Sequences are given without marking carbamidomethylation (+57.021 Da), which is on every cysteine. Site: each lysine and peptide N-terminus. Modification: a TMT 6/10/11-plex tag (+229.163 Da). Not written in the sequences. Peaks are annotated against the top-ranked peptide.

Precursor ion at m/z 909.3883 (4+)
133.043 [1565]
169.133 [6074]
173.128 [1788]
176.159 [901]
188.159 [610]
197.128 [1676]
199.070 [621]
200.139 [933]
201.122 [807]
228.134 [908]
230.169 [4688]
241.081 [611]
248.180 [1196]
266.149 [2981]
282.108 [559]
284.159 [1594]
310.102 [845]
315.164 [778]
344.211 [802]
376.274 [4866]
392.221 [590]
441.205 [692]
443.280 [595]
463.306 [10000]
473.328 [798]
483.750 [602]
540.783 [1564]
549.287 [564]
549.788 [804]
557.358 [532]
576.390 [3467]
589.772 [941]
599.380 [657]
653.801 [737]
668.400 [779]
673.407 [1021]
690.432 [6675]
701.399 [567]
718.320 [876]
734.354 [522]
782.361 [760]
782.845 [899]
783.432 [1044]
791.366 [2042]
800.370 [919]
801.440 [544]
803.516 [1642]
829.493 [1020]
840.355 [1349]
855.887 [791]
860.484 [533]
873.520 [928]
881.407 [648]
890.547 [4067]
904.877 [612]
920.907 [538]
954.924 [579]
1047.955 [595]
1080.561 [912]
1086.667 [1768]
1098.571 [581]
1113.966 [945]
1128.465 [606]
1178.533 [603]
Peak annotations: y1 at 376.274 | y2 at 463.306 | y3 at 576.390 | y4 at 690.432 | y5 at 803.516 | y6 at 890.547 | y8 at 1086.667 | b1 at 344.211 | b2 at 443.280 | b3 at 599.380 | b5 at 881.407 | b5^2+ at 441.205 | y4-17 at 673.407 | y6-17 at 873.520 | y14-17^2+ at 920.907 | b4-98 at 668.400 | b5-98 at 783.432 | b5-98^2+ at 392.221 | b8-98 at 1178.533 | b8-98^2+ at 589.772 | b9-98^2+ at 653.801 | b10-98^2+ at 718.320 | b11-98^2+ at 782.845 | b12-98^2+ at 840.355 | parent-18^4+ at 904.877 | internal-PV-28 at 169.133 | internal-SI-28 at 173.128 | internal-PV at 197.128 | internal-IN-28 at 200.139 | internal-SI at 201.122 | internal-IN at 228.134 | internal-PVS-18 at 266.149 | internal-PVS at 284.159 | internal-SIN at 315.164 | Imm-C(cam) at 133.043 | tag ion at 230.169
Candidate peptides:
* NVRS(ph)DIS(ph)DQEEDEES(ph)EGCPVSINLSK (98%)
Modifications: phosphorylation on S4, phosphorylation on S7 and phosphorylation on S15
Formula: C133[13C]8H233N36[15N]2O65P3S
Theoretical neutral mass: 3633.5238 Da
Matched intensity: 76%
Backbone bonds with an ion: 11 of 25
Taxon: Homo sapiens
Order not fixed by the main ion series: S4-D5, I6-C18, P19-V20

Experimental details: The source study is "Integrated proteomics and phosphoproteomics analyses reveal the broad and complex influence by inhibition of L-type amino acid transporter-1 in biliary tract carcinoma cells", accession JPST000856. The sample material stems from Homo sapiens. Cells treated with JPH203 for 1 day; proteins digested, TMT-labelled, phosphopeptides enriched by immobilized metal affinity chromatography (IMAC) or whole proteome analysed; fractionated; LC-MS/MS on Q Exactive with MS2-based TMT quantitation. The sample: strain: KKU-213; material: biliary tract cancer cells; extract: IMAC phosphopeptide enrichment. Proteins were cut into peptides with trypsin. Analysis was carried out on Q Exactive.